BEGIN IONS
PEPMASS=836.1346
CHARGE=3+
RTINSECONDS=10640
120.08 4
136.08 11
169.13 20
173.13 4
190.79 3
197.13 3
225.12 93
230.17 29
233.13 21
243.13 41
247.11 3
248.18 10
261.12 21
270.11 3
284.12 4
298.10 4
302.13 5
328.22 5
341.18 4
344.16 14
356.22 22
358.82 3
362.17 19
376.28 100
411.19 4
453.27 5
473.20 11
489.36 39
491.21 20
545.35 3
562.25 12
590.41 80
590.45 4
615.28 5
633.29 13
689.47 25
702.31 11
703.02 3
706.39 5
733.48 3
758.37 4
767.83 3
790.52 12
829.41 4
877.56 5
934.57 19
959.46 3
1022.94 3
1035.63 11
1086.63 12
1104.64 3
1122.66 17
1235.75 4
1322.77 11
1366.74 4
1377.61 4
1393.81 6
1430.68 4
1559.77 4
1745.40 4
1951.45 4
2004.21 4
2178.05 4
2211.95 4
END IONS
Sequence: [+42.0106]-SLLPVPYTEAASLSTGSTVTIK[+229.1629]
Confidence: near certain
PTMs: acetylation on the N-terminus and a TMT 6/10/11-plex tag on K22
Formula: C110[13C]4H189N24[15N]O37
Mass error: +1.6 ppm
Intensity explained: 82%
Backbone bonds with an ion: 15 of 21
Protein's organism: Homo sapiens
Measured neutral mass: 2505.382 Da
Stretches of unproven order: S1-L2, V5-A10
Ions assigned:
* 376.28 = y(1)
* 489.36 = y(2)
* 590.41 = y(3)
* 689.47 = y(4)
* 790.52 = y(5)
* 877.56 = y(6)
* 934.57 = y(7)
* 1035.63 = y(8)
* 1122.66 = y(9)
* 1235.75 = y(10)
* 1322.77 = y(11)
* 1393.81 = y(12)
* 243.13 = b(2)
* 356.22 = b(3)
* 453.27 = b(4)
* 1104.64 = y(9)-H2O
* 225.12 = b(2)-H2O
* 328.22 = a(3)
* 169.13 = internal PV-CO
* 197.13 = internal PV
* 233.13 = internal PY-CO
* 261.12 = internal PY
* 284.12 = internal TEA-H2O
* 302.13 = internal TEA
* 344.16 = internal PYT-H2O
* 362.17 = internal PYT
* 491.21 = internal PYTE
* 562.25 = internal PYTEA
* 633.29 = internal PYTEAA
* 136.08 = Imm-Y
* 230.17 = cleaved tag

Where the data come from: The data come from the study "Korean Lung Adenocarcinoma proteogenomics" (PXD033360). This sample is of Homo sapiens origin. Experimental condition: material: lung tissue; clinical group: never-smoker lung adenocarcinoma without EGFR or ALK alteration; extract: tryptic peptides, high-pH reversed-phase fraction, global proteome; fraction: 3. The digestion used trypsin. The measurements used Q Exactive as the mass spectrometer and HCD for fragmentation.